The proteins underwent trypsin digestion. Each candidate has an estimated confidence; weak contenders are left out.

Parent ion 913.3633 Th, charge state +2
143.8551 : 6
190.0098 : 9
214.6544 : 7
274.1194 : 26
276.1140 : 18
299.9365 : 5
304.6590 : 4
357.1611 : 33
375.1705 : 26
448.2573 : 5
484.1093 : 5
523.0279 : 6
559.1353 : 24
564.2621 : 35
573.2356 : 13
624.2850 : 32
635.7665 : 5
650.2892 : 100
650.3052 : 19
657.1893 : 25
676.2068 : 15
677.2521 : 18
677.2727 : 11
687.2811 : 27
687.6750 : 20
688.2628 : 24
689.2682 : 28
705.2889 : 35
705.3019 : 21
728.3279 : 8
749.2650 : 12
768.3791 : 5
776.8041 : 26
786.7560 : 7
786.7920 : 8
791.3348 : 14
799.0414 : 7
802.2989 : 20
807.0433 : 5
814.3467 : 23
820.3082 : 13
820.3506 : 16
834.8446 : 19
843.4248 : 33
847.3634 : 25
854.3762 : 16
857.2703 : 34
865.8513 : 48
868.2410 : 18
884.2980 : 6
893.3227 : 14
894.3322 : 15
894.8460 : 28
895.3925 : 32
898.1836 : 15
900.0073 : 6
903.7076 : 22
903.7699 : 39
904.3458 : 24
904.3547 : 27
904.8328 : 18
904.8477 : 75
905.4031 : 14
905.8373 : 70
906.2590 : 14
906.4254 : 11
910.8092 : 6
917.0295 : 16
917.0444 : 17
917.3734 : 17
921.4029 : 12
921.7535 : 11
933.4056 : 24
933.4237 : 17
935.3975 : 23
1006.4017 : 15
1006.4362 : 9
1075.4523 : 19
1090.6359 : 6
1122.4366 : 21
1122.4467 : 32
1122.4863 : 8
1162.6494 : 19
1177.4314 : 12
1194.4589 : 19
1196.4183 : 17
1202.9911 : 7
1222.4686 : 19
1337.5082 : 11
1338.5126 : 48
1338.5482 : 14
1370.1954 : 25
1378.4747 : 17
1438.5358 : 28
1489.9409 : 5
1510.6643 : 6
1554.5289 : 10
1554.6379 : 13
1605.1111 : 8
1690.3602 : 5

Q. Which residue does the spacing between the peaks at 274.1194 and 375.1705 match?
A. Observed 101.0511, residue mass 101.0477, matched to threonine (T).

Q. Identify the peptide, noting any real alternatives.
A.
1) C[Carbamidomethyl]LTNDTDLY[Phospho]SDC[Carbamidomethyl]LR, probability 99%

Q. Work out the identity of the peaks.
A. [(274.1194, "b2"), (357.1611, "b3-H2O"), (375.1705, "b3"), (650.2892, "y5"), (687.2811, "b6-H2O"), (688.2628, "b6-NH3"), (705.2889, "b6"), (776.8041, "y12(2+)"), (802.2989, "b7-H2O"), (820.3082, "b7"), (893.3227, "y6"), (894.3322, "y6+i"), (904.3547, "parent-H2O(2+)"), (904.8477, "parent-NH3(2+)"), (905.4031, "a8"), (933.4056, "b8"), (1006.4017, "y7"), (1222.4686, "y9"), (1337.5082, "y10"), (1378.4747, "b11")]

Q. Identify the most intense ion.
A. What appears at m/z 650.2892 is y5, namely the last 5 residues (SDCLR), charge 1+.

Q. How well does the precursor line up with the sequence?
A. The calculated m/z comes out at 913.3603, for an error of +3.3 ppm.

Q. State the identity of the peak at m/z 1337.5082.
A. m/z 1337.5082, ion y10, the last 10 residues (DTDLYSDCLR), charge 1+.